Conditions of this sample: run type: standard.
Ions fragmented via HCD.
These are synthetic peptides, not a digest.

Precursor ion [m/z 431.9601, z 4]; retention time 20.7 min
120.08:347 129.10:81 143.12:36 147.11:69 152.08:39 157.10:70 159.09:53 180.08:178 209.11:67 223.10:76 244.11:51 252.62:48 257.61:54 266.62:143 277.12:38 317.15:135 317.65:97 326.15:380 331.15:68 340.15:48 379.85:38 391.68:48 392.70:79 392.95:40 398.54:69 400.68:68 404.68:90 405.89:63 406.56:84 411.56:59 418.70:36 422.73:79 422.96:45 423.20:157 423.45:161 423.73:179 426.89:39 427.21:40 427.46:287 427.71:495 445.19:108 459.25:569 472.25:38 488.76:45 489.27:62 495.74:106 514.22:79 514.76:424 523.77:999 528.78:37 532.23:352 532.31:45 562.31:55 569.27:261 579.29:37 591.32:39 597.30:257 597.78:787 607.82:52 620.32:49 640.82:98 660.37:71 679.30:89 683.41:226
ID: C(+57.02)RQSFEAWQEKQK
Assignment confidence: 0.99
Molecular formula: C74H113N23O23S; Theoretical neutral mass: 1723.8100 Da; Precursor mass error: +0.7 ppm; Share of listed intensity explained: 57%; Bond coverage: 8 of 12; Neutral mass: 1723.811 Da; Order not shown by the fragments: C1-Q3, E10-Q12
Peak labels: 120.08 -> imm. F, 129.10 -> y1-H2O, 147.11 -> y1, 159.09 -> imm. W, 223.10 -> b3++, 257.61 -> b4-H2O++, 266.62 -> b4++, 277.12 -> int FE, 331.15 -> b5-H2O++, 340.15 -> b5++, 398.54 -> y9+++, 404.68 -> b6++, 423.73 -> y6++, 427.46 -> p-H2O++++, 427.71 -> p-NH3++++, 445.19 -> b3, 459.25 -> y7++, 514.22 -> b4-H2O, 514.76 -> y8-H2O++, 523.77 -> y8++, 532.23 -> b4, 532.31 -> y4, 597.30 -> y9++, 640.82 -> y10++, 660.37 -> y5, 679.30 -> b5